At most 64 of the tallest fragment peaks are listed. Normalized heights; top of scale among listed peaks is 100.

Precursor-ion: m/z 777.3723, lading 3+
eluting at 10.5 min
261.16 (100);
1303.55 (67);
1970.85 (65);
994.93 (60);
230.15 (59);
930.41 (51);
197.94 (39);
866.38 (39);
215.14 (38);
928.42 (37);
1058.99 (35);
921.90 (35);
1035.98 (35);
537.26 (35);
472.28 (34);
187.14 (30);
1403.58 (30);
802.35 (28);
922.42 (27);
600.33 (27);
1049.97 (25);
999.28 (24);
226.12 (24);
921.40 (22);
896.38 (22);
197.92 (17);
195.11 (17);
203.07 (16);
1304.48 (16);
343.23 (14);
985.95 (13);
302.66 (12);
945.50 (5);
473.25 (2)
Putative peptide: LTKEQQAEVDEHNRDFENK
Est. probability: 0.90
Close rivals: none close
Mods: none
Precursor error: +0.7 ppm
Matched intensity: 53%
Cleavages seen: 8 of 18
Fragment ions: 261.16 is y2+; 1303.55 is y10+; 1970.85 is y16-NH3+; 230.15 is TK internal; 215.14 is b2+; 921.90 is y15-NH3++ isotope; 537.26 is y4+; 472.28 is b4+; 187.14 is a2+; 922.42 is y7+; 600.33 is b5+; 1049.97 is y17-NH3++; 921.40 is y15-NH3++; 343.23 is b3+

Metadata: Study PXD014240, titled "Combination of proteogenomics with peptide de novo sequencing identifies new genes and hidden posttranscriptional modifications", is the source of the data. The sample originates from Sordaria macrospora. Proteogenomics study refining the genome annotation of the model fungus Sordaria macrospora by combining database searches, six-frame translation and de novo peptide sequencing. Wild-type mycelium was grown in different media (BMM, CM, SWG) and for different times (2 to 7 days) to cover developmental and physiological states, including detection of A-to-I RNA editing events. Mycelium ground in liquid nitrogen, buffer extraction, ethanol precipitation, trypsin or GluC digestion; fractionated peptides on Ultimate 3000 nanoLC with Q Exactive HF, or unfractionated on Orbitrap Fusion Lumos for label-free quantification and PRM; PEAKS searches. Conditions of this sample: strain: R19027 (wild type); genotype: wild type; genome: PRJNA391581; material: mycelium; time: 7 days; medium: BMM liquid medium; method: trypsin digestion, pH 8. The digestion used trypsin.